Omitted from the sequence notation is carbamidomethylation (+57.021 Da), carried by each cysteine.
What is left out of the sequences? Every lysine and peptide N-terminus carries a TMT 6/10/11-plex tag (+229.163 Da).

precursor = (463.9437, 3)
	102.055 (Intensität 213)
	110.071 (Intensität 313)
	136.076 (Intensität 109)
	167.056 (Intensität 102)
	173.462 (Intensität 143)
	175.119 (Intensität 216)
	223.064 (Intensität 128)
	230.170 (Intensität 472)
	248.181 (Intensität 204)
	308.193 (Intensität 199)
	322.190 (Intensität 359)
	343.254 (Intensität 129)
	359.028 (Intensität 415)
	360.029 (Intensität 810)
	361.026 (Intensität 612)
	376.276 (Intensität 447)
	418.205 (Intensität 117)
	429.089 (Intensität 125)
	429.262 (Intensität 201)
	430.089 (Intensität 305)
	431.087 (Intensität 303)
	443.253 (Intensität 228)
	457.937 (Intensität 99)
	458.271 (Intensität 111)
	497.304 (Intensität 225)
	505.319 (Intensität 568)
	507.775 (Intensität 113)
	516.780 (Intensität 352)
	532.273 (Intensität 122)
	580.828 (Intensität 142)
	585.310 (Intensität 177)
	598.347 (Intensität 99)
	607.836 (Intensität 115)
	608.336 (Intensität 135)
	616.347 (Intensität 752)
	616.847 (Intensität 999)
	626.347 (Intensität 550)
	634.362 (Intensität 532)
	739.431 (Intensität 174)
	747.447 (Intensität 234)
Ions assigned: y1 +K at 376.276, y2 +E at 505.319, y3 +E at 634.362, y4 +L at 747.447, b3 2+ +RQE at 322.190, b5 2+ +LE at 443.253, b6 2+ +E at 507.775, y3-H2O at 616.347, b2-NH3 at 497.304, b3-NH3 at 626.347, b4-NH3 at 739.431, parent-H2O 3+ at 457.937, parent-NH3 3+ at 458.271, imm(E) at 102.055, whole tag at 230.170
Matches:
- RQELEEK (high)
Modifications: only the fixed ones
Monoisotopic mass: 1388.8029 Da
Precursor error: +4.6 ppm
Cleavages seen: 4 of 6

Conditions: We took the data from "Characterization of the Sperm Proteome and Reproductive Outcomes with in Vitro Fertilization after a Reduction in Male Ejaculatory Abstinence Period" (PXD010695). Sample organism: Homo sapiens. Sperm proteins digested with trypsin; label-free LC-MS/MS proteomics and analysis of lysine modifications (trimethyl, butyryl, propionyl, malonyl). The sample: material: sperm from semen; clinical group: normal. Enzymatic digestion was performed using trypsin. Fragment spectra were generated by HCD and measured on Orbitrap Fusion.